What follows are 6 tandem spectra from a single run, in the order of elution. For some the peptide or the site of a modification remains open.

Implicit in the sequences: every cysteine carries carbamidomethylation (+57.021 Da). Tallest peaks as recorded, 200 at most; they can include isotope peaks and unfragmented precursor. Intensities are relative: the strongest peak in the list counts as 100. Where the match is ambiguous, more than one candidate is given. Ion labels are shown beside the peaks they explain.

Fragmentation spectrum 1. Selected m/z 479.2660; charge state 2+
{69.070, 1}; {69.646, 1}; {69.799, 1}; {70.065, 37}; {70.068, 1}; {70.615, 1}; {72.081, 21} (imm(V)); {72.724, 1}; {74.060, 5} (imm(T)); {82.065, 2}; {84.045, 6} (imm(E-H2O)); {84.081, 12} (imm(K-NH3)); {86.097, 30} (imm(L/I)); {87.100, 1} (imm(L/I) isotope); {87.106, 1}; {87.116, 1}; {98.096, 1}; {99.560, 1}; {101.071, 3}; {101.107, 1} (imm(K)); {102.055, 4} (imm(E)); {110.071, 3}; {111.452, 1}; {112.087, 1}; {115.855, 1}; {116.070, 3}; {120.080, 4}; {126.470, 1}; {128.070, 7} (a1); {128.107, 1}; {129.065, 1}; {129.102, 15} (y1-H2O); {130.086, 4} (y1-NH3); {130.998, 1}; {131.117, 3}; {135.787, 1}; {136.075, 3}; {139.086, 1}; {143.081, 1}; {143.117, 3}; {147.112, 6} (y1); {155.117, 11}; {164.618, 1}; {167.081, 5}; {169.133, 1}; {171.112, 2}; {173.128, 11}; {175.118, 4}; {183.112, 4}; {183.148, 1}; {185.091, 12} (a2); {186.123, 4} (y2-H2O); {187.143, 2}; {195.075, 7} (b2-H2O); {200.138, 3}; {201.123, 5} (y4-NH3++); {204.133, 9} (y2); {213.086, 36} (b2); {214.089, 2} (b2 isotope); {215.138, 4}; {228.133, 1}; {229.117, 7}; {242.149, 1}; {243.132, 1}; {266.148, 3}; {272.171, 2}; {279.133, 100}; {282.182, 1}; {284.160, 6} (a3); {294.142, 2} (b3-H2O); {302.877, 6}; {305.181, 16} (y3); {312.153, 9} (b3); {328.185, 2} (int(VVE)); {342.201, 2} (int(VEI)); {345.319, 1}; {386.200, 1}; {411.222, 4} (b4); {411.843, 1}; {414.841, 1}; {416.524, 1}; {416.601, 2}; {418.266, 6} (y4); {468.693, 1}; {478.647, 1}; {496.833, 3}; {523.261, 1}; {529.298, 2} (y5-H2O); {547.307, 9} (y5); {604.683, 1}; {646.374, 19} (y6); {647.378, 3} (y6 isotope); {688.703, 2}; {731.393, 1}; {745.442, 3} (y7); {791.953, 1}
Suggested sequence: [+26.0157]-EGVVEITGK (prob. 0.85)
Bonds covered: 7 of 8 | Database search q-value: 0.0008

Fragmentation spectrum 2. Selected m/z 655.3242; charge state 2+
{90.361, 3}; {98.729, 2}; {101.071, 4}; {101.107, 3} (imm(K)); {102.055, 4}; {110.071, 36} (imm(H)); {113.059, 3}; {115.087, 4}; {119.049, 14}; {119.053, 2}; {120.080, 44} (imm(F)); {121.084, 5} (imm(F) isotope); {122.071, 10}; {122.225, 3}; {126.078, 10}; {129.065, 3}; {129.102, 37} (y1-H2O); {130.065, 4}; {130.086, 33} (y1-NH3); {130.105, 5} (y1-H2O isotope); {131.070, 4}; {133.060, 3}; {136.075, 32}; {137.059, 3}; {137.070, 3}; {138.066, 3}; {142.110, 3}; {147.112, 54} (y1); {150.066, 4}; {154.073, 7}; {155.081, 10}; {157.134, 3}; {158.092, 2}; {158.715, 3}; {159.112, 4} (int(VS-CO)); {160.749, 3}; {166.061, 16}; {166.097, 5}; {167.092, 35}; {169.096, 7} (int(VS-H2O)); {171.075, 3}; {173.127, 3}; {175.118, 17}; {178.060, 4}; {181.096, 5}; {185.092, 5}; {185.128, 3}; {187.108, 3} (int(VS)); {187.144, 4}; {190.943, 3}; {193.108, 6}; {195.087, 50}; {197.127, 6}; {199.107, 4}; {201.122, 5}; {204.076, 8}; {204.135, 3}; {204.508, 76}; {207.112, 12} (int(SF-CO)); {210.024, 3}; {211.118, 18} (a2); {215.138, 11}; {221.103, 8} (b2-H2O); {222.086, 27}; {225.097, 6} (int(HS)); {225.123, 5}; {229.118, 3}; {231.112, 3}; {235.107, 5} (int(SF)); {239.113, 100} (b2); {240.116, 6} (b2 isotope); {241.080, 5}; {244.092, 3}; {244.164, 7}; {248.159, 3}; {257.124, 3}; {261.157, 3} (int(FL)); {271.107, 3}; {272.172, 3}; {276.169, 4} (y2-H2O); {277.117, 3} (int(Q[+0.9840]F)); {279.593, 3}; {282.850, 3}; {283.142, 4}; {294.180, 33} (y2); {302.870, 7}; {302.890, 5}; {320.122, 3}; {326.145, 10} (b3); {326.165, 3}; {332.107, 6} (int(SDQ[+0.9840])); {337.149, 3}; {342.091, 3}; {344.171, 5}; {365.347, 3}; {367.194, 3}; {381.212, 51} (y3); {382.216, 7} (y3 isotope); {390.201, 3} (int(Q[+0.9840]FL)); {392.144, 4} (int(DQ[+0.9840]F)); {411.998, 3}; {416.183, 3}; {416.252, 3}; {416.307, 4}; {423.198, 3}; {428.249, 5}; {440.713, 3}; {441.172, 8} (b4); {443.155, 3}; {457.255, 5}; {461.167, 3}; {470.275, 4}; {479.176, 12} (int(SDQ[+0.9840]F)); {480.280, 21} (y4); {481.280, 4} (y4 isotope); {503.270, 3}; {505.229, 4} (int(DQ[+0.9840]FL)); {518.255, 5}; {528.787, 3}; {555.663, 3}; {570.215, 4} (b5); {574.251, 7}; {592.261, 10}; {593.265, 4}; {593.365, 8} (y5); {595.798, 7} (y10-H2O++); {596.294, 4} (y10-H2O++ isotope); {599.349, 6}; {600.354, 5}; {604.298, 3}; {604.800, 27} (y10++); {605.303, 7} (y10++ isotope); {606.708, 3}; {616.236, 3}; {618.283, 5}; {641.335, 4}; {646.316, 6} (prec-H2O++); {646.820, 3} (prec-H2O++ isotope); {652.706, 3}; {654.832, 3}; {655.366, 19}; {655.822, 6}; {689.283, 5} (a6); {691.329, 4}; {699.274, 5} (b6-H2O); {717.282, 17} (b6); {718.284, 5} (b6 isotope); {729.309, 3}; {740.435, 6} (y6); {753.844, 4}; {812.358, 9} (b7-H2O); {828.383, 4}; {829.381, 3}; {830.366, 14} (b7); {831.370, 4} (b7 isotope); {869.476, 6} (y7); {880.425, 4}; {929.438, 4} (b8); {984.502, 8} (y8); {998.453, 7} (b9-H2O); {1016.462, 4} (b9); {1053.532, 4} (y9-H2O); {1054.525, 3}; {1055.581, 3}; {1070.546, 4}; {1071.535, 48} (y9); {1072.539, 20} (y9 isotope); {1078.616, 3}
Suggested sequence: THSDQ[+0.9840]FLVSFK (prob. 0.99)
Bonds covered: 10 of 10 | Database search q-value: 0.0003

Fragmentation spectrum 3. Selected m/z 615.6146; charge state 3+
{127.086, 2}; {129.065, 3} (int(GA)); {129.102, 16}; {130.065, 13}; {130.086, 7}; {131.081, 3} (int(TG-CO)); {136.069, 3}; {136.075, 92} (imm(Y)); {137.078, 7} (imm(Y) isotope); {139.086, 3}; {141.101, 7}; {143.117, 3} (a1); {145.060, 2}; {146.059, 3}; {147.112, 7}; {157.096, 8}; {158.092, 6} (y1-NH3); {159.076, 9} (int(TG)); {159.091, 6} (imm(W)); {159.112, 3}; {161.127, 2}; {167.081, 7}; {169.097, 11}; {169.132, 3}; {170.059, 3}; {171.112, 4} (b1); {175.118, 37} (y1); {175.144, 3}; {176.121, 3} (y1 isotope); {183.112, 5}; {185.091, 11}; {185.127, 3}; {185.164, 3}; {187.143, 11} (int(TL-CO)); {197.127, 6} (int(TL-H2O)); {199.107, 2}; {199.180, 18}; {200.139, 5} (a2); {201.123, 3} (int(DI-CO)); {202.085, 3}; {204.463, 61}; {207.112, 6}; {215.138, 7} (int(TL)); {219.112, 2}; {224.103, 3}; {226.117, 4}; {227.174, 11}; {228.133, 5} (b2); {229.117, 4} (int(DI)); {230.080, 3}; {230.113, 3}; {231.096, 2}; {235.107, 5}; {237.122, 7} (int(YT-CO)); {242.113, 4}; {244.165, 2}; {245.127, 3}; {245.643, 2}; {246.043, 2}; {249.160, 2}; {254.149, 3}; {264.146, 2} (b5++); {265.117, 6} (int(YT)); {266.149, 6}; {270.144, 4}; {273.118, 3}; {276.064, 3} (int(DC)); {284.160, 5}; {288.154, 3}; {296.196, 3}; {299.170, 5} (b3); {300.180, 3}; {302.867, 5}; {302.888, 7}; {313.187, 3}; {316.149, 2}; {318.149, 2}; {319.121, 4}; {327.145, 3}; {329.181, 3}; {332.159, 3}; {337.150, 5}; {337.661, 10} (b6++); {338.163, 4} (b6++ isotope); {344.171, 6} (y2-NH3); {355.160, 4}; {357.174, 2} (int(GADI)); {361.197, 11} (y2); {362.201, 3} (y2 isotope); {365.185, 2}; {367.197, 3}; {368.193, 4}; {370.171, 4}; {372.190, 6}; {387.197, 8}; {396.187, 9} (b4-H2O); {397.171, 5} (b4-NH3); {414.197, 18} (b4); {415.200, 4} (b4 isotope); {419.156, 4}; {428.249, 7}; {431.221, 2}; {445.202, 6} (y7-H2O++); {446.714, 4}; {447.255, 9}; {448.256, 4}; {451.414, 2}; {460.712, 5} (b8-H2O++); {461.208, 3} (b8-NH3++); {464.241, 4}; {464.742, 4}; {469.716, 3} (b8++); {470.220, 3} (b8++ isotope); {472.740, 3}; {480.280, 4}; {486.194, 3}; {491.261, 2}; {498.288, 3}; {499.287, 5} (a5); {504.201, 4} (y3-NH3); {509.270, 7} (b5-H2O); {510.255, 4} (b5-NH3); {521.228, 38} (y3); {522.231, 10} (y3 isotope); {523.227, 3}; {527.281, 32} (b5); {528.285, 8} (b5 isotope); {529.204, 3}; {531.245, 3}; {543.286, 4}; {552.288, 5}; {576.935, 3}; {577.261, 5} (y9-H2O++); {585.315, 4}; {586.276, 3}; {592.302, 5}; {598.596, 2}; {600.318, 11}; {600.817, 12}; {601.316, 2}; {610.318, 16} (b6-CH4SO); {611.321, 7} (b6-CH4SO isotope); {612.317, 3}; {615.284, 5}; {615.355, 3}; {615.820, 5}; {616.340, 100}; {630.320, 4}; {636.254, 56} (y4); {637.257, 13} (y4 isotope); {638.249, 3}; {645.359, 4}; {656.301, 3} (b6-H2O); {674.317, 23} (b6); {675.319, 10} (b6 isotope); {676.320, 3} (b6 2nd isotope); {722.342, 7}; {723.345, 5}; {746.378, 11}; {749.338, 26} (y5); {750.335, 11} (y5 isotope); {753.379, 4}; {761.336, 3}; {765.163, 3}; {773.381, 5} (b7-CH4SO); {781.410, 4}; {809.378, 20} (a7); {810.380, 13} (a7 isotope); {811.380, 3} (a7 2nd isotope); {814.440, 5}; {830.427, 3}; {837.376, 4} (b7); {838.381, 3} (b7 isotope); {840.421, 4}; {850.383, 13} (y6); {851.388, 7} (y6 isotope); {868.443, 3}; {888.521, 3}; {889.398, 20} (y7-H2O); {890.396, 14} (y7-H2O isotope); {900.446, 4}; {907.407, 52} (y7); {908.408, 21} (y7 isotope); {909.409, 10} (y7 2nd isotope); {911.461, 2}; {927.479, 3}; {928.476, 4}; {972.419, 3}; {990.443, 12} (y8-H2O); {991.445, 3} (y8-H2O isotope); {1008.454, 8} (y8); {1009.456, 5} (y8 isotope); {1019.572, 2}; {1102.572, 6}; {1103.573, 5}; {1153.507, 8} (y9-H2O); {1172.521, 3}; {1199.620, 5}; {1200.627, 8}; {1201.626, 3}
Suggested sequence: [+42.0106]-KGADIM[+15.9949]YTGTLDCWR (prob. 0.85)
Bonds covered: 14 of 14 | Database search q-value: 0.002

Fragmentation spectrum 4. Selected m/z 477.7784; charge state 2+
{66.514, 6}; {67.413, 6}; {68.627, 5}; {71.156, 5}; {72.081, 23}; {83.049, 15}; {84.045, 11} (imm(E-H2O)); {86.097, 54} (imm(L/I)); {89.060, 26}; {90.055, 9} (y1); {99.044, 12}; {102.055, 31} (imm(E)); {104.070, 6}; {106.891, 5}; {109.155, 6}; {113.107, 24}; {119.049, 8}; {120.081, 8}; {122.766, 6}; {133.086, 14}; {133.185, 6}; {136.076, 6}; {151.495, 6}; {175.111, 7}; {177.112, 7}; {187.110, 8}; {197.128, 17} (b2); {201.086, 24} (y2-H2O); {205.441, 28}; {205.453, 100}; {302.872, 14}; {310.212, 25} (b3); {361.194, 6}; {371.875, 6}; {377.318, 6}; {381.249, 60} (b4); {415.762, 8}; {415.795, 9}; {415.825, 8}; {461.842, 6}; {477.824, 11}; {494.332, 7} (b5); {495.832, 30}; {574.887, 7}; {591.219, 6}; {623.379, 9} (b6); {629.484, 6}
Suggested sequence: [+26.0157]-LGLALELEA (prob. 0.90)
Bonds covered: 6 of 8 | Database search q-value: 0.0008

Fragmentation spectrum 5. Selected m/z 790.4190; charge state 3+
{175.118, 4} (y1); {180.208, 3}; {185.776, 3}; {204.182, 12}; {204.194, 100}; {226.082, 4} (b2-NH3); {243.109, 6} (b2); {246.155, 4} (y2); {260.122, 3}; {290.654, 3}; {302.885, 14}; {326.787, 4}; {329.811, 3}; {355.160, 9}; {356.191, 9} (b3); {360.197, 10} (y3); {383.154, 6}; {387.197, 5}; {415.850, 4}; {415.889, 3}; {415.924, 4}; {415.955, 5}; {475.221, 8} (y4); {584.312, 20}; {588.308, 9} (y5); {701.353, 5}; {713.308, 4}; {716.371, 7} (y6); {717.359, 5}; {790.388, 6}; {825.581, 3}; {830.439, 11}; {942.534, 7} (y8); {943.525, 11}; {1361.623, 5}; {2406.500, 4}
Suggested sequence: NQILN[+0.9840]LTTDNANILLQIDNAR via the M+1 peak (prob. 0.70); alternatively NQILNLTTDNANILLQ[+0.9840]IDNAR via the M+1 peak (prob. 0.10)

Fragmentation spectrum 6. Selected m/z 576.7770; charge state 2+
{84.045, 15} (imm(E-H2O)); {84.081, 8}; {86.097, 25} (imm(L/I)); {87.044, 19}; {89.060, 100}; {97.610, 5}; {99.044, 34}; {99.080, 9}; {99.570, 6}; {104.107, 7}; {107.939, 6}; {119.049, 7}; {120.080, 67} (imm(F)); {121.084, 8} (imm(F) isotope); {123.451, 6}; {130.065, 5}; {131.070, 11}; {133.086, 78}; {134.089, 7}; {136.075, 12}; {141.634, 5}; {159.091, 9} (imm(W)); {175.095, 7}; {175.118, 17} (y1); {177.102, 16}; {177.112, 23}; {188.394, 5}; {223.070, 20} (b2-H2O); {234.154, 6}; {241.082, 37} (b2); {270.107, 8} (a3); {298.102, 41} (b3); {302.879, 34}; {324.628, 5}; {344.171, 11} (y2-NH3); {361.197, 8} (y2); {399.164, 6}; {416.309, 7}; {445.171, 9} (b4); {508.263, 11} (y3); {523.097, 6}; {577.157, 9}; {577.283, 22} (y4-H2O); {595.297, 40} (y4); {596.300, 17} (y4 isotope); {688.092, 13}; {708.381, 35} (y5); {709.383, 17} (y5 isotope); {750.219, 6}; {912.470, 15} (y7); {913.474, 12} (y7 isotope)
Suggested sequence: EQ[-17.0265]GFLSFWR (prob. 0.75)

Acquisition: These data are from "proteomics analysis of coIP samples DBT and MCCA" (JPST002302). Material from Mus musculus was analysed. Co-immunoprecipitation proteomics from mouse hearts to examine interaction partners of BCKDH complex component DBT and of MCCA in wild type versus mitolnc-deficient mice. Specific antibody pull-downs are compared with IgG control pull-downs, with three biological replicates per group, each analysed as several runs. Sample conditions: genotype: wild type; treatment: anti-MCCA antibody pull-down. Proteolysis was carried out with trypsin. Precursors were fragmented using HCD; instrument: Q Exactive.